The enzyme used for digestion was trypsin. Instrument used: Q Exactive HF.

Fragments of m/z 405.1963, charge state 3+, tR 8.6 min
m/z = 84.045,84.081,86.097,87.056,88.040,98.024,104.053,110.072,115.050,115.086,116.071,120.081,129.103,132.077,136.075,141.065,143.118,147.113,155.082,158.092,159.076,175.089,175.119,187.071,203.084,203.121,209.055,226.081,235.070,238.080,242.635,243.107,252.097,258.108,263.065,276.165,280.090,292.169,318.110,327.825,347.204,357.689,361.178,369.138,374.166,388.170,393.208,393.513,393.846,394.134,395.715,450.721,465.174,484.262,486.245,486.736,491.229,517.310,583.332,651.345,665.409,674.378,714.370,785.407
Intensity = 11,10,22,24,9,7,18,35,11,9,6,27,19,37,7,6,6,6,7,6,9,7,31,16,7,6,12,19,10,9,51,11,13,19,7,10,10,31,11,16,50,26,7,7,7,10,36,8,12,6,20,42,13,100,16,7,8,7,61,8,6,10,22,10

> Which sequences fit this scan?
NQADAMVHATR
Match probability: 99%
Other contenders: none close

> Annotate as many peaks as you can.
484.262 y4, 583.332 y5, 242.635 y4^2+, 347.204 y3, 450.721 y8^2+, 393.208 y7^2+, 110.072 Imm-H, 292.169 y5^2+, 175.119 y1, 357.689 y6^2+, 87.056 a1, 714.370 y6, 258.108 int. ADA, 226.081 b2-17, 104.053 Imm-M, 486.245 y9^2+, 187.071 int. AD, 84.045 Imm-Q-17, 243.107 b2, 318.110 int. DAM, 785.407 y7, 276.165 y2, 159.076 int. AD-28, 88.040 Imm-D, 203.084 int. AM, 175.089 int. AM-28, 158.092 y1-17

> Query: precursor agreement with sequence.
+0.1 ppm, based on a calculated m/z of 405.1963.